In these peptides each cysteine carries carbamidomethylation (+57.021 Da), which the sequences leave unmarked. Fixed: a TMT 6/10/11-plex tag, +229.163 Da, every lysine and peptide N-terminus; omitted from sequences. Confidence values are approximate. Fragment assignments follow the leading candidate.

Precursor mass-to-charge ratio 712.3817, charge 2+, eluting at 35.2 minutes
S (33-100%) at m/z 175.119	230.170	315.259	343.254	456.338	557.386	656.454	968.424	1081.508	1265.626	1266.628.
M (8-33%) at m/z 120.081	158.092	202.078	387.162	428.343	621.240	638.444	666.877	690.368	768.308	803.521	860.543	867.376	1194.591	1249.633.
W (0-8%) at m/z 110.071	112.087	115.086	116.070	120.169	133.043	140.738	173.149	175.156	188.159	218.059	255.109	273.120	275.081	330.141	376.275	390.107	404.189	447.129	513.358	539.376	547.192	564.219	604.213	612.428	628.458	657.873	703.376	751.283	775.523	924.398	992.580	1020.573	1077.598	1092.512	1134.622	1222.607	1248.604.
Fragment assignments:
* 175.119 = y1
* 404.189 = y4
* 564.219 = y5
* 621.240 = y6
* 768.308 = y7
* 867.376 = y8
* 968.424 = y9
* 1081.508 = y10
* 343.254 = b1
* 456.338 = b2
* 557.386 = b3
* 656.454 = b4
* 803.521 = b5
* 860.543 = b6
* 1020.573 = b7
* 1077.598 = b8
* 1134.622 = b9
* 1249.633 = b10
* 158.092 = y1-NH3
* 273.120 = y2-NH3
* 330.141 = y3-NH3
* 387.162 = y4-NH3
* 547.192 = y5-NH3
* 604.213 = y6-NH3
* 751.283 = y7-NH3
* 539.376 = b3-H2O
* 638.444 = b4-H2O
* 315.259 = a1
* 428.343 = a2
* 628.458 = a4
* 775.523 = a5
* 992.580 = a7
* 703.376 = parent-H2O^2
* 218.059 = int GC
* 275.081 = int GCG
* 390.107 = int CGGD
* 112.087 = Imm-R-NH3
* 120.081 = Imm-F
* 133.043 = Imm-C(cam)
* 230.170 = cleaved tag
Potential peptides:
1. LITVFGCGGDR (0.99)
PTMs: only the fixed ones
Theoretical neutral mass: 1422.7492 Da
Matched intensity: 74%
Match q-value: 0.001
Measured neutral mass: 1422.749 Da

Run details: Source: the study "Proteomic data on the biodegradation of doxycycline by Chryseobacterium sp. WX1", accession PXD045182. Sample organism: Chryseobacterium sp. P567. Experimental condition: strain: WX1; material: cells; time: 24 h; medium: doxycycline degradation medium. The proteins underwent trypsin digestion. Instrument: Orbitrap Exploris 480 (fragmentation by HCD).